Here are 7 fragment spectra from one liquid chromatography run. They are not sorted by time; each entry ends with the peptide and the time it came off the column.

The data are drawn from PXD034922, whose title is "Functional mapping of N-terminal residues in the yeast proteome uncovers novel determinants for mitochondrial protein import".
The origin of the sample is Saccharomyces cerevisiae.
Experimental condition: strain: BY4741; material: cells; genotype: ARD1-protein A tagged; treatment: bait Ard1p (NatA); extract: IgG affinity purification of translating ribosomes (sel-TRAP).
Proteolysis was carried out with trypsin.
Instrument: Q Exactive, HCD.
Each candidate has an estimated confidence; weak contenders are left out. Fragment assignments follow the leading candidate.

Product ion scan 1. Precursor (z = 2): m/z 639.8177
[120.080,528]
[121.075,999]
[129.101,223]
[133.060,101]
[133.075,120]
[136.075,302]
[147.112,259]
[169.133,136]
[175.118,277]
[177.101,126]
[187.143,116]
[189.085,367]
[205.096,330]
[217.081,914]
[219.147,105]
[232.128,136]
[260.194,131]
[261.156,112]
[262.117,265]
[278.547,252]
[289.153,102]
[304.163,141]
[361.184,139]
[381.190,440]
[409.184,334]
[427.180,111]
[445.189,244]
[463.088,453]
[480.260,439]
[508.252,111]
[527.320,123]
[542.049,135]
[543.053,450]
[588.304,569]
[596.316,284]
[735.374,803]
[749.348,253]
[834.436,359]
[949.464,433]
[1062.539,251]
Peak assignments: {"y1": 175.118, "y5": 588.304, "y6": 735.374, "y7": 834.436, "y8": 949.464, "y9": 1062.539, "b2": 217.081, "b4": 445.189, "b4-H2O": 427.180, "a2": 189.085, "FG-CO internal": 177.101, "FG internal": 205.096, "VFG internal": 304.163, "imm(F)": 120.080}
Sequence: SELDVFGENIR
Reliability: confident, 99%
Elution time: 54.3 minutes

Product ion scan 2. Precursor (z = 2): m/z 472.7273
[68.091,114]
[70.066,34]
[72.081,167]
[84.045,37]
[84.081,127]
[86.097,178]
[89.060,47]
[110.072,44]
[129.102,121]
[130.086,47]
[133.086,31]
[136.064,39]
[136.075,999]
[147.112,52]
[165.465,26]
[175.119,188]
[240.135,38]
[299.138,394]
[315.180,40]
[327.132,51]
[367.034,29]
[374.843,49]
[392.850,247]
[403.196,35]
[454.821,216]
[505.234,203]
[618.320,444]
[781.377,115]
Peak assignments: {"y1": 175.119, "y4": 505.234, "y5": 618.320, "y6": 781.377, "b2": 327.132, "a2": 299.138, "imm(L/I)": 86.097, "imm(Y)": 136.075}
Sequence: YYLTNDR
Reliability: confident, 99%
Elution time: 23.6 minutes

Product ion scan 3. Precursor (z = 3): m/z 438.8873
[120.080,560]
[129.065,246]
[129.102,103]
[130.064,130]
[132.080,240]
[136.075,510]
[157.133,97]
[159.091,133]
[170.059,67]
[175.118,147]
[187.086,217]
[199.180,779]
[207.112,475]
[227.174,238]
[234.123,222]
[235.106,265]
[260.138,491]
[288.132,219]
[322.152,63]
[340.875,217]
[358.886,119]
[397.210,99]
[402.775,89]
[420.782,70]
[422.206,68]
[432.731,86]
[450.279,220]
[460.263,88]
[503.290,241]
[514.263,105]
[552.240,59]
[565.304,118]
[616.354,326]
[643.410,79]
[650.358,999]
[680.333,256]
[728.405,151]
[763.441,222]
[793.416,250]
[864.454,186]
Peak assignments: {"y3": 450.279, "y4": 565.304, "y5": 680.333, "y6": 793.416, "y6 2+": 397.210, "y7": 864.454, "y7 2+": 432.731, "y8 2+": 514.263, "b2": 288.132, "y1-H2O": 129.102, "a2": 260.138, "imm(F)": 120.080, "imm(Y)": 136.075, "imm(W)": 159.091}
Sequence: TWYALDDFRK
Reliability: confident, 99%
Elution time: 47.6 minutes

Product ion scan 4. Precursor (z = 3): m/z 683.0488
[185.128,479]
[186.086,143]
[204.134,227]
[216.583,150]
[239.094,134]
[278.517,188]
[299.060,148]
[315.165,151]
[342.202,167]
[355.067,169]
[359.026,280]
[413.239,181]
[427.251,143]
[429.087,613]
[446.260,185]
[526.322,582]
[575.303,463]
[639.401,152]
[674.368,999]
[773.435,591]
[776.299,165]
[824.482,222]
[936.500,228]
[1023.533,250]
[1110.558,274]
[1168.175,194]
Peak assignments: {"y2": 204.134, "y4": 446.260, "y5": 575.303, "y6": 674.368, "y7": 773.435, "y8": 936.500, "y9": 1023.533, "y10": 1110.558, "b2": 185.128, "b4": 427.251, "b5": 526.322, "b6": 639.401, "b8": 824.482, "y3-H2O": 315.165, "GQ internal": 186.086, "IEV internal": 342.202, "AIEV internal": 413.239}
Sequence: LAIEVLGQLSSYVVELEGK
Reliability: confident, 99%
Elution time: 90.0 minutes

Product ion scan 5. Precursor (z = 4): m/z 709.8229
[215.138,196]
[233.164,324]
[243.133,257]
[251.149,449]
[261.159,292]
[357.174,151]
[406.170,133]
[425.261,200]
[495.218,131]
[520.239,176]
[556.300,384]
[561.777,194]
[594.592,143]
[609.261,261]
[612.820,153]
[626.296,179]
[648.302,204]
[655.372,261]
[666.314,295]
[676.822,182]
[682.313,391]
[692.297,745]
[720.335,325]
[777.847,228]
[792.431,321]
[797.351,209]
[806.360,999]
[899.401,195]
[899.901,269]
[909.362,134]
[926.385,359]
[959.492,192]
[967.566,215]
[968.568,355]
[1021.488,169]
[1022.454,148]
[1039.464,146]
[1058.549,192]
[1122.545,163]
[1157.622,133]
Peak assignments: {"y3": 425.261, "y4": 556.300, "y5": 655.372, "y6": 792.431, "y8": 1021.488, "y9": 1122.545, "y9 2+": 561.777, "y10 2+": 626.296, "y11 2+": 676.822, "y12 2+": 720.335, "y13 2+": 777.847, "y14 2+": 806.360, "y15 2+": 899.401, "b2": 243.133, "b3": 357.174, "b4": 520.239, "b5": 648.302, "b7": 926.385, "b8": 1039.464, "y14-H2O 2+": 797.351, "b7-NH3": 909.362, "b8-NH3": 1022.454, "a2": 215.138, "HL internal": 251.149, "NYQ internal": 406.170, "y15 2+ isotope": 899.901}
Sequence: IENYQYDLWGDSTETNDHVMHLR
Reliability: confident, 99%
Elution time: 52.4 minutes

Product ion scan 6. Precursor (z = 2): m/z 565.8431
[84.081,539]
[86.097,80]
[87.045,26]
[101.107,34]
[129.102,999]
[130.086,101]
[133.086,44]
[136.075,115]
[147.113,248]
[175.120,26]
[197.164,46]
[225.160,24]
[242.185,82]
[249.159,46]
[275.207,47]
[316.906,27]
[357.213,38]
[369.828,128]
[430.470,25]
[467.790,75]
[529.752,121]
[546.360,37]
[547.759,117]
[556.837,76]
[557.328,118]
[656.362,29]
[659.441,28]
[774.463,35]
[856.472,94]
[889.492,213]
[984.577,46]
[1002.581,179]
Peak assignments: {"y1": 147.113, "y2": 275.207, "y5": 546.360, "y6": 659.441, "y7": 774.463, "y8": 889.492, "y9": 1002.581, "b2": 242.185, "b3": 357.213, "b6": 656.362, "b8": 856.472, "b9": 984.577, "y1-H2O": 129.102, "y1-NH3": 130.086, "b2-NH3": 225.160, "a1": 101.107, "parent-H2O 2+": 556.837, "parent-NH3 2+": 557.328, "imm(K-NH3)": 84.081, "imm(L/I)": 86.097}
Sequence: KLDDLASLKK
Reliability: confident, 99%
Elution time: 21.9 minutes

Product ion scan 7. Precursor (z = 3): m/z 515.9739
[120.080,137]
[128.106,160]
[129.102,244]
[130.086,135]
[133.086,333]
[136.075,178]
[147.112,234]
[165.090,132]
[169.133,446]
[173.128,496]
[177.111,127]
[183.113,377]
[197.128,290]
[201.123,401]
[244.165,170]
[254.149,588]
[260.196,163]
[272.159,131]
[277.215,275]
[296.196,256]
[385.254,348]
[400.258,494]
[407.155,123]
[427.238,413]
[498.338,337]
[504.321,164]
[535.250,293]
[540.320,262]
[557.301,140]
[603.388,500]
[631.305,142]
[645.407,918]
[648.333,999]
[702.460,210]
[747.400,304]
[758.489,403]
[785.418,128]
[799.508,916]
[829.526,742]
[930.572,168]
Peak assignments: {"y1": 147.112, "y2": 260.196, "y4": 504.321, "y5": 603.388, "y6": 702.460, "y7": 799.508, "y7 2+": 400.258, "b4": 535.250, "b5": 648.333, "b6": 747.400, "y1-H2O": 129.102, "y1-NH3": 130.086, "b5-NH3": 631.305, "VPV internal": 296.196, "NEY internal": 407.155, "PVVM internal": 427.238, "PVVMI internal": 540.320, "imm(Y)": 136.075}
Sequence: KNEYLVPVVMILK
Reliability: confident, 99%
Elution time: 61.2 minutes